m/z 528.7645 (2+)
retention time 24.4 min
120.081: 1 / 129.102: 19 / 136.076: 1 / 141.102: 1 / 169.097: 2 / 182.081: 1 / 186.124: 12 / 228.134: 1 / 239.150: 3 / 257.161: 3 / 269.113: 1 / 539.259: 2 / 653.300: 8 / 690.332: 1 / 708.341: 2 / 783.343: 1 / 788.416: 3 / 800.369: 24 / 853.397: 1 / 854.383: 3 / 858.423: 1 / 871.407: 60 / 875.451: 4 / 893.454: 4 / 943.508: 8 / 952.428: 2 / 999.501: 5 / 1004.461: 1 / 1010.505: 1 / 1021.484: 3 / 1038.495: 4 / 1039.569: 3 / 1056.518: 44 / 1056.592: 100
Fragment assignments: 182.081 -> y1 +Y | 269.113 -> y2 +S | 539.259 -> y4 +RN | 653.300 -> y5 +N | 800.369 -> y6 +F | 871.407 -> y7 +A | 999.501 -> y8 +K | 186.124 -> b2 +GK | 257.161 -> b3 +A | 788.416 -> b7 | 875.451 -> b8 +S | 783.343 -> y6-NH3 | 853.397 -> y7-H2O | 854.383 -> y7-NH3 | 169.097 -> b2-NH3 | 239.150 -> b3-H2O | 858.423 -> b8-NH3 | 1056.518 -> precursor | 120.081 -> imm(F) | 136.076 -> imm(Y)
Interpretation: GKAFNRNSY
Confidence: confident, 99%
Runners-up: none found
PTMs: none; Monoisotopic mass: 1055.5148 Da; Share of listed intensity explained: 54%; Cleavages seen: 7 of 8; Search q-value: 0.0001; Source protein: Zinc finger protein with KRAB and SCAN domains 1 (ZKSCAN1, P17029); Taxon: Homo sapiens; Neutral mass: 1055.514 Da

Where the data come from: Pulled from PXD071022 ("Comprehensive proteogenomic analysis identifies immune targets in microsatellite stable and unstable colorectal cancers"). The biological material was derived from Homo sapiens. Sample details: material: primary tumor tissue (colon); clinical group: colorectal adenocarcinoma; extract: HLA class I peptides (W6/32 immunoprecipitation). These peptides were analyzed without prior protease digestion. Instrument used: Orbitrap Ascend.